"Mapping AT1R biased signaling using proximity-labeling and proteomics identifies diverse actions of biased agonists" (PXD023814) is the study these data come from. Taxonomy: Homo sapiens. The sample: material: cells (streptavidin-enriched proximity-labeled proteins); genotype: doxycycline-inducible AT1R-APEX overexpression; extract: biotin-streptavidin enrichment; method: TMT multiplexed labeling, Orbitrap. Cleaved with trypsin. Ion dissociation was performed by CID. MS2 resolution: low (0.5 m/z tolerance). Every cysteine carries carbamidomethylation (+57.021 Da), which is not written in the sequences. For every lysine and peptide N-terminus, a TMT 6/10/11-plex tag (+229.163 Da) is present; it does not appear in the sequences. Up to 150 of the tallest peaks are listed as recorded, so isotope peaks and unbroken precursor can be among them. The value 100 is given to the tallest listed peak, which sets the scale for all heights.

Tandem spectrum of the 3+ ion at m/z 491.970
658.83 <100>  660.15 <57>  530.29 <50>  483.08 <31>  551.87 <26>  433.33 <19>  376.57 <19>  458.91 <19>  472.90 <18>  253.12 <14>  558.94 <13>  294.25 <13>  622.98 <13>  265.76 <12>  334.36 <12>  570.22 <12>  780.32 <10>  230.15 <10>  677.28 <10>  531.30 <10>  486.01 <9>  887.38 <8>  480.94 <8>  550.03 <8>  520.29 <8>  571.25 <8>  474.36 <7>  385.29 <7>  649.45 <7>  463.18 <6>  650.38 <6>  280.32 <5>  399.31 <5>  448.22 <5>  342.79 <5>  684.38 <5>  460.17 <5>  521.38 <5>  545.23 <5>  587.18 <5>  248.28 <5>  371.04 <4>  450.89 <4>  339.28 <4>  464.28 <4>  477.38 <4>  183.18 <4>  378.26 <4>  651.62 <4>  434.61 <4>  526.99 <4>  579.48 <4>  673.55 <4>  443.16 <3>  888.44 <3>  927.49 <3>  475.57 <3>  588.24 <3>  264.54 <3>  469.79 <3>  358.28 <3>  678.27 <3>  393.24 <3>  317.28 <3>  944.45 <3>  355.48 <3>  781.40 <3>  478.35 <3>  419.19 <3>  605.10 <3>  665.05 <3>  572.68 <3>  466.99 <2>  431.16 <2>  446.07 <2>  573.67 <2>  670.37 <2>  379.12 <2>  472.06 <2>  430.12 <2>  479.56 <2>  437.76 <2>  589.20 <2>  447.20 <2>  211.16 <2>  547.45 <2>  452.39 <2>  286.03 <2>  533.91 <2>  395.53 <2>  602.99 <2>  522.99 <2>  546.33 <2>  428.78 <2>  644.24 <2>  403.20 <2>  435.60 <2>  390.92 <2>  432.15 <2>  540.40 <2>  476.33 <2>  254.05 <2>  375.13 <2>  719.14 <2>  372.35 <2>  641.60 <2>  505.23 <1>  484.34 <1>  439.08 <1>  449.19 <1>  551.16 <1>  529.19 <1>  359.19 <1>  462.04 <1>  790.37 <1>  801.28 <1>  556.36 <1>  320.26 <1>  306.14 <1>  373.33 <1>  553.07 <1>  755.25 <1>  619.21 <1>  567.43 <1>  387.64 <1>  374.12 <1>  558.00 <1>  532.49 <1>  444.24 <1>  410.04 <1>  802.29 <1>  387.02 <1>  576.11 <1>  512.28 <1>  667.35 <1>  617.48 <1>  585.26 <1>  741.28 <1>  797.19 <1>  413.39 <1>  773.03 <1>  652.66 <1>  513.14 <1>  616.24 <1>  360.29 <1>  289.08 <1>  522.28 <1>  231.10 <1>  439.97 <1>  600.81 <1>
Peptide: SNRPIFPGK
Conf.: high
PTMs: only the fixed ones
Molecular formula: C62[13C]8H114N16[15N]2O16
Monoisotopic mass: 1472.8869 Da
Share of listed intensity explained: 22%
Backbone bonds with an ion: 8 of 8
Measured neutral mass: 1472.888 Da
Termini: one end was not made by the enzyme
Residues whose order the peaks leave open: none
Fragment ions: y2 433.33, y3 530.29, y3(2+) 265.76, y4 677.28, y6 887.38, b1 317.28, b2 431.16, b3 587.18, b3(2+) 294.25, b4 684.38, b6 944.45, b6(2+) 472.90, b8(2+) 550.03, parent-18(3+) 486.01, y3 M+1 531.30, y4 M+1 678.27, y6 M+1 888.44